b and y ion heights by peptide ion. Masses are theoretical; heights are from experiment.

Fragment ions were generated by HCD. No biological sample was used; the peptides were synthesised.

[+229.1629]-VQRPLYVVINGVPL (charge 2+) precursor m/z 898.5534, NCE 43
<peaks>
229.155 : 100 = y2
329.239 : 9 = b1
457.297 : 7 = b2
543.337 : 49 = b7^2
592.871 : 67 = b8^2
613.398 : 9 = b3
649.413 : 25 = b9^2
706.435 : 36 = b10^2
734.945 : 20 = b11^2
823.535 : 2 = b5
986.598 : 7 = b6
1085.667 : 11 = b7
1086.656 : 3 = y10
1184.735 : 13 = b8
1297.819 : 2 = b9
1411.862 : 3 = b10
1468.884 : 9 = b11
</peaks>

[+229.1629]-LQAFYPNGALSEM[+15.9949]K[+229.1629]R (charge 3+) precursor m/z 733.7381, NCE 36
<peaks>
175.119 : 33 = y1
266.692 : 13 = y2^2
340.210 : 6 = y3^2
343.254 : 59 = b1
404.731 : 1 = y4^2
448.247 : 2 = y5^2
471.313 : 46 = b2
504.789 : 2 = y6^2
532.377 : 3 = y2
542.350 : 58 = b3
568.818 : 2 = y8^2
625.840 : 1 = y9^2
674.366 : 19 = y10^2
679.412 : 3 = y3
689.418 : 91 = b4
755.898 : 7 = y11^2
808.455 : 2 = y4
829.432 : 6 = y12^2
852.482 : 100 = b5
864.951 : 6 = y13^2
895.487 : 4 = y5
928.980 : 7 = y14^2
949.534 : 2 = b6
1008.571 : 2 = y6
1013.048 : 6 = b14^2
1063.577 : 8 = b7
1120.599 : 5 = b8
1136.630 : 2 = y8
1191.636 : 13 = b9
1250.672 : 2 = y9
1347.725 : 12 = y10
1391.752 : 2 = b11
1510.789 : 2 = y11
1520.795 : 3 = b12
</peaks>

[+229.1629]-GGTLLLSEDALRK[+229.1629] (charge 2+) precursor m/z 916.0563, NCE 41
<peaks>
287.192 : 12 = b1
344.213 : 12 = b2
376.276 : 100 = y1
445.261 : 36 = b3
558.345 : 40 = b4
671.429 : 40 = b5
716.498 : 54 = y4
728.422 : 6 = b12^2
784.513 : 14 = b6
831.525 : 8 = y5
1047.600 : 10 = y7
1115.615 : 13 = b9
1160.684 : 9 = y8
1273.768 : 5 = y9
</peaks>